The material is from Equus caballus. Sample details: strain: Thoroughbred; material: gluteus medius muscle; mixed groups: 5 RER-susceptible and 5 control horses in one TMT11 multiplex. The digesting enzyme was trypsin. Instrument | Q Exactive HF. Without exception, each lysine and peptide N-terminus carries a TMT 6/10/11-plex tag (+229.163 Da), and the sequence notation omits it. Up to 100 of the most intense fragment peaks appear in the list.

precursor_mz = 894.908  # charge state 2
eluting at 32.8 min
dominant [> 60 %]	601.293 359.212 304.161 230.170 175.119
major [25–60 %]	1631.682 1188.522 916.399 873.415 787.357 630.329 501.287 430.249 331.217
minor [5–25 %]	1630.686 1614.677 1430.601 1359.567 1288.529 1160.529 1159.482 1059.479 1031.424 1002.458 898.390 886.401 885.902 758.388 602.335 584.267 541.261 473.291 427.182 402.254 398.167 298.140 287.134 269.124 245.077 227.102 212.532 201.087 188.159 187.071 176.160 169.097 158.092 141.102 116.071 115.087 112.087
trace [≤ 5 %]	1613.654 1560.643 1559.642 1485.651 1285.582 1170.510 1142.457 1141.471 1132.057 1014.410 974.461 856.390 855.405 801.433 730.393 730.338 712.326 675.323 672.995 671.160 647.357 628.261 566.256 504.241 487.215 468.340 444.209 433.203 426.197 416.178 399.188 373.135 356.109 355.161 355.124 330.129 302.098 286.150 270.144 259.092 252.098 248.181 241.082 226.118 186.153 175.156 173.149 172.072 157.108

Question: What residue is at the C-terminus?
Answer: Residue: arginine (R).

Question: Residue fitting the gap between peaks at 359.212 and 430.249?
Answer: For a gap of 71.037, the match is alanine (A), with residue mass 71.037.

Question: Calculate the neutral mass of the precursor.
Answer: Neutral mass: 1787.801 Da; formula: (m/z − 1.00728) × 2.

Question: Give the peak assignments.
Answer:
112.087	imm(R-NH3)
141.102	PA-CO internal
157.108	y1-H2O+
158.092	y1-NH3+
169.097	PA internal
175.119	y1+
187.071	EG internal
201.087	AE internal
227.102	EP internal
230.170	tag ion
241.082	EE-H2O internal
245.077	DE internal
259.092	EE internal
286.150	y2-H2O+
287.134	y2-NH3+
298.140	EPA internal
302.098	DEG internal
304.161	y2+
330.129	AEE internal
331.217	a1+
355.124	EQD-H2O internal
355.161	GEPA internal
359.212	b1+
373.135	EQD internal
402.254	a2+
416.178	y3-NH3+
427.182	EPAE internal
430.249	b2+
433.203	y3+
473.291	a3+
487.215	y4-NH3+
501.287	b3+
504.241	y4+
584.267	y5-NH3+
601.293	y5+
602.335	a4+
630.329	b4+
712.326	y6-H2O+
730.338	y6+
730.393	a5+
758.388	b5+
787.357	y7+
855.405	b6-H2O+
856.390	b6-NH3+
873.415	b6+
885.902	prec-H2O++
886.401	prec-NH3++
898.390	y8-H2O+
916.399	y8+
974.461	a7+
1002.458	b7+
1031.424	y9+
1059.479	b8+
1141.471	y10-H2O+
1142.457	y10-NH3+
1159.482	y10+
1160.529	a9+
1170.510	b9-H2O+
1188.522	b9+
1285.582	b10+
1288.529	y11+
1359.567	y12+
1430.601	y13+
1485.651	b12+

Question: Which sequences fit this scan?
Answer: EAAEQDEGEPAEER
Assignment confidence: almost certain, 99%
Also possible: nothing close

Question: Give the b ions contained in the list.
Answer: b1, b2, b3, b4, b5, b6, b7, b8, b9, b10 and b12.

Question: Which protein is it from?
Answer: Junctional sarcoplasmic reticulum protein 1 (JSRP1, A0A3Q2L7Y3), residues 210 to 223.

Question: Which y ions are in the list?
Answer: y1, y2, y3, y4, y5, y6, y7, y8, y9, y10, y11, y12 and y13.

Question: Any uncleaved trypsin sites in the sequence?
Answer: None were missed.